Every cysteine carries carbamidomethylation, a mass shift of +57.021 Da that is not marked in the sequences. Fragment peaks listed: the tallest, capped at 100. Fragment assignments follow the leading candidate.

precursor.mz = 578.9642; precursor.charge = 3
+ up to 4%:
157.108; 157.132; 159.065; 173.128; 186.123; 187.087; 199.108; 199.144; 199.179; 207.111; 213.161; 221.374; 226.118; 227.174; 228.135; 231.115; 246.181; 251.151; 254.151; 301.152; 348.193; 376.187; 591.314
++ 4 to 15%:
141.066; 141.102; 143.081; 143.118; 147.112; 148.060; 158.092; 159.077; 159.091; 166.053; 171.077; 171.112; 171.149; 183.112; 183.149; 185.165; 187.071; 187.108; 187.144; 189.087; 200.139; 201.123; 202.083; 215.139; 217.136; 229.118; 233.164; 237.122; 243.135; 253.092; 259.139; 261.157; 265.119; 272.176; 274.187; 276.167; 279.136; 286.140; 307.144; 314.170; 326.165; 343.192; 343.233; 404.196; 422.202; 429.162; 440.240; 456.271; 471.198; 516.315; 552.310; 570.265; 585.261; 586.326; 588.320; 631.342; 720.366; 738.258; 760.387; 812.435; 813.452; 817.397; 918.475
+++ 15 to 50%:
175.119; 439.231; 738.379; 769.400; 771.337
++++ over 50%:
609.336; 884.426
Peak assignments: 143.118 -> int(GI-CO), 157.108 -> y1-H2O, 158.092 -> y1-NH3, 159.077 -> int(EG-CO), 159.091 -> Imm-W, 171.112 -> int(GI), 175.119 -> y1, 187.071 -> int(EG), 199.108 -> int(PT), 201.123 -> int(DI-CO), 215.139 -> int(IE-CO), 229.118 -> int(DI), 237.122 -> int(YT-CO), 243.135 -> int(IE), 259.139 -> y2-NH3, 265.119 -> int(YT), 272.176 -> a2, 276.167 -> y2, 422.202 -> y3-NH3, 429.162 -> int(PTDD), 439.231 -> y3, 440.240 -> int(WRP), 456.271 -> b3, 552.310 -> y4, 609.336 -> y5, 720.366 -> y6-H2O, 738.379 -> y6, 769.400 -> b6, 884.426 -> b7
What it could be: {"IWRPTDDIEGIYTR": "99%"}
PTMs: none
Chemical formula: C78H119N21O24
Precursor mass error: -1.7 ppm
Matched intensity: 52%
Protein's organism: Madurella mycetomatis

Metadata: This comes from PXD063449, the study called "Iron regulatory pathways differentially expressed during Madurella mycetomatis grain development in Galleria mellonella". Species sampled: Madurella mycetomatis. Conditions of this sample: strain: MM55; material: mycelia; treatment: iron limitation; time: 7 days; medium: iron-deplete yeast nitrogen base with glucose and glutamine, pH 6.5; extract: SDS lysate, FASP tryptic digest. Proteolysis: trypsin. Data were collected with HCD fragmentation on Q Exactive.